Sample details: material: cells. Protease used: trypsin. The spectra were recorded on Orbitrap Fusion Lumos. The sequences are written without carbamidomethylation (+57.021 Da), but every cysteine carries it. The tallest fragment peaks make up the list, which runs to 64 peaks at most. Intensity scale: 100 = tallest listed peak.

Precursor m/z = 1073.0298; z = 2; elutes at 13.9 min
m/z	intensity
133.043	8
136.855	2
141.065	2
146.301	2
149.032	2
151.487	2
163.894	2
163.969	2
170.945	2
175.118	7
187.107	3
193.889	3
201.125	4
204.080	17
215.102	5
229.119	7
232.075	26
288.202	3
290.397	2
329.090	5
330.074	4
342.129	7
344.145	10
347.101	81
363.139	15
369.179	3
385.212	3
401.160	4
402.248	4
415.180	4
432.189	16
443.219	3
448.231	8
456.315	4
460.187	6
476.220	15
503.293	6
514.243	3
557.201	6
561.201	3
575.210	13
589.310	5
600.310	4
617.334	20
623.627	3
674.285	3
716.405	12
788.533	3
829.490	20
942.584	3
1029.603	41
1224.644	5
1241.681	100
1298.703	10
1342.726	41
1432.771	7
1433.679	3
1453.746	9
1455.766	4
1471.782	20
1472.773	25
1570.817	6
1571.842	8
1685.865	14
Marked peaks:
y1: 175.12
y2: 288.20
y3: 402.25
y4: 503.29
y5: 617.33
y6: 716.41
y7: 829.49
y8: 942.58
y9: 1029.60
y11: 1241.68
y12: 1342.73
y13: 1471.78
y14: 1570.82
y15: 1685.87
b2: 232.08
b3: 347.10
b4: 460.19
b5: 575.21
b6: 674.29
y3-17: 385.21
y5-17: 600.31
y11-17: 1224.64
y13-18: 1453.75
b3-18: 329.09
b5-18: 557.20
a1: 133.04
a2: 204.08
a4: 432.19
int. DV-28: 187.11
int. SI: 201.13
int. DV: 215.10
int. DI: 229.12
int. DID: 344.15
int. ADID: 415.18
y13 isotope: 1472.77
Match: CADIDVETPDSILVNTNLR
Confidence: firm
Competing matches: none
Molecular formula: C89H149N25O34S | Monoisotopic mass: 2144.0419 Da | Precursor mass error: +1.4 ppm | Measured neutral mass: 2144.045 Da | Residues whose order the peaks leave open: C1-A2, P9-D10